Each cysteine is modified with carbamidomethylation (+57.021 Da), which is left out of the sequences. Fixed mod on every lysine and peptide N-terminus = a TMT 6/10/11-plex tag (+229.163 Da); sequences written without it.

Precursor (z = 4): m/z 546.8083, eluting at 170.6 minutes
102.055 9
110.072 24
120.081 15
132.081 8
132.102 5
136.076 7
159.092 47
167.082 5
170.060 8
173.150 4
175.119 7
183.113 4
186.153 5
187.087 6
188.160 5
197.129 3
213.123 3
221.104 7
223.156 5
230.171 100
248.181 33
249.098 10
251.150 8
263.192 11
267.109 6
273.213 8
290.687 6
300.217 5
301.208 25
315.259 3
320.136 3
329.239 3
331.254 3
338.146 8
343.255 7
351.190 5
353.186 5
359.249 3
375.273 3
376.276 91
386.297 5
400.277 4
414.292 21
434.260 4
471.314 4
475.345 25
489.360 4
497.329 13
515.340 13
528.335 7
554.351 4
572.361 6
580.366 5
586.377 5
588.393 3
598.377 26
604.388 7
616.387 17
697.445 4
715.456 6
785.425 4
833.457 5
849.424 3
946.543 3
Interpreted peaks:
376.276: y1
475.345: y2
604.388: y3
833.457: y5
946.543: y6
301.208: b1
414.292: b2
515.340: b3
616.387: b4
715.456: b5
359.249: y1-17
586.377: y3-18
497.329: b3-18
598.377: b4-18
697.445: b5-18
273.213: a1
386.297: a2
588.393: a4
223.156: int. HL-28
249.098: int. EH-18
251.150: int. HL
267.109: int. EH
320.136: int. AEH-18
338.146: int. AEH
102.055: imm(E)
110.072: imm(H)
159.092: imm(W)
230.171: cleaved tag
Interpretation: ALTTVWAEHLNDEVK
Estimated confidence: secure, 99%
Modifications: only the fixed ones | Elemental formula: C93[13C]8H160N22[15N]2O29 | Calculated mass: 2183.1992 Da | Error: +2.2 ppm | Share of listed intensity explained: 69% | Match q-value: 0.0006 | Protein: 60S ribosomal protein L3 (EMIHUDRAFT_70587, R1FDP2) | Species: Emiliania huxleyi | Residues whose order the peaks leave open: W6-H9, N11-D12

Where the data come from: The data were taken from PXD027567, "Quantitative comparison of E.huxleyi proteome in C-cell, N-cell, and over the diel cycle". Biological source: Emiliania huxleyi. Peptides were generated by digestion with trypsin. The fragmentation method was HCD, and the measurements were made on Q Exactive HF.